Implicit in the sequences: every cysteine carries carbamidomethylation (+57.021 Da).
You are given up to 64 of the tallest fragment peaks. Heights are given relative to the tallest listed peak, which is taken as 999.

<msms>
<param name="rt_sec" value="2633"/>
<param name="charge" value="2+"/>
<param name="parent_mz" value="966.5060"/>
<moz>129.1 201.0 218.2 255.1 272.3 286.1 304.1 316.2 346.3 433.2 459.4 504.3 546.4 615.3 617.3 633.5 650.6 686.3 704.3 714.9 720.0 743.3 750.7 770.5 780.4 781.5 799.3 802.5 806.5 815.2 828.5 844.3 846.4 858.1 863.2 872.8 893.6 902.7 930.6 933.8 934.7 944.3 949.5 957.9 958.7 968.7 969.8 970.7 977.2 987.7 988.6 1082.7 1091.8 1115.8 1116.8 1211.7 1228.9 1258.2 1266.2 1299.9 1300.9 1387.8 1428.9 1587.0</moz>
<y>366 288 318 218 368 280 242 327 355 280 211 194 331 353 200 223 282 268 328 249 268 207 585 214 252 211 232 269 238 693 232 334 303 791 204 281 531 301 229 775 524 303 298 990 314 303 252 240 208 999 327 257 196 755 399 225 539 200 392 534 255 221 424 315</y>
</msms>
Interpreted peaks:
y2: 218.2
b3-H2O: 286.1
b3: 304.1
y3: 346.3
b4: 433.2
y4: 459.4
b5: 504.3
y5: 546.4
b6-H2O: 615.3
b6: 633.5
y12++: 650.6
b7-H2O: 686.3
b7: 704.3
y13++: 714.9
y14++: 750.7
y15++: 815.2
b16++: 858.1
y16++: 872.8
b17++: 893.6
y8: 930.6
precursor-H2O++: 957.9
y9: 987.7
y9 M+1: 988.6
y10: 1115.8
y10 M+1: 1116.8
y11-NH3: 1211.7
y11: 1228.9
y12: 1299.9
y12 M+1: 1300.9
y13: 1428.9
b15: 1587.0
Rank 1: STDEAEALKGRVESLQAK
Chance of being right: 0.99
Other candidates: -
Monoisotopic mass: 1930.9960 Da | Error: +0.8 ppm | Share of listed intensity explained: 57% | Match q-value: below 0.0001 | Species: Toxoplasma gondii | Measured neutral mass: 1930.997 Da

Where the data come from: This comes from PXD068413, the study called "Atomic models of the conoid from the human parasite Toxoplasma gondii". Source species: Toxoplasma gondii. The protease used was trypsin. The measurements were made on Orbitrap Eclipse. Fragment m/z values are accurate only to about 0.5.